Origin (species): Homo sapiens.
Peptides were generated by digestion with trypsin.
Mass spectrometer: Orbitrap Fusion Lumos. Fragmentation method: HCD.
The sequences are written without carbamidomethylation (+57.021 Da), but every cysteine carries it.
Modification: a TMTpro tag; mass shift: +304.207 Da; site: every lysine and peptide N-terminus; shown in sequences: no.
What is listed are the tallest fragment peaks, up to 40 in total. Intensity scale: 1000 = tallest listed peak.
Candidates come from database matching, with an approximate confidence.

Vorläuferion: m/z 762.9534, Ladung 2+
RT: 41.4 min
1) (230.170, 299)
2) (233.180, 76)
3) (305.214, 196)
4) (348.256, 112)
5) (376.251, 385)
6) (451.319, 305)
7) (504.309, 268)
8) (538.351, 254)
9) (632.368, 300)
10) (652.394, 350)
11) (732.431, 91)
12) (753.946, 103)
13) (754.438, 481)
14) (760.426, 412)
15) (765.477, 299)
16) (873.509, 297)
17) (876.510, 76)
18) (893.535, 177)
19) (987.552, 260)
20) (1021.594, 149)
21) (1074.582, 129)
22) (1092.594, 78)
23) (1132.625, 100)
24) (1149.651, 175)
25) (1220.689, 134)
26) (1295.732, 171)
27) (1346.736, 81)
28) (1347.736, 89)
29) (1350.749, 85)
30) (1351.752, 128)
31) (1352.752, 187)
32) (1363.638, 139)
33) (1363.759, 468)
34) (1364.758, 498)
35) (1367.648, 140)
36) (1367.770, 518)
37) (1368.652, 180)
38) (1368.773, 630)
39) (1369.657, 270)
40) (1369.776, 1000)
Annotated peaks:
- precursor-NH3 2+, 754.438
- b4, 760.426
- b1, 376.251
- y3, 652.394
- y1, 451.319
- b3, 632.368
- y4, 765.477
- b5, 873.509
- b2, 504.309
- b6, 987.552
- y2, 538.351
- cleaved tag, 305.214
- y5, 893.535
- y7, 1149.651
- y6, 1021.594
- b7, 1074.582
- a1, 348.256
- precursor-H2O 2+, 753.946
- y7-NH3, 1132.625
- a4, 732.431
- y5-NH3, 876.510
Match: AQQQLNSK
ID confidence: 99%
Modifications: only the fixed ones
Formula: C53[13C]14H115N15[15N]4O20
Error: +0.4 ppm
Neutral mass: 1523.892 Da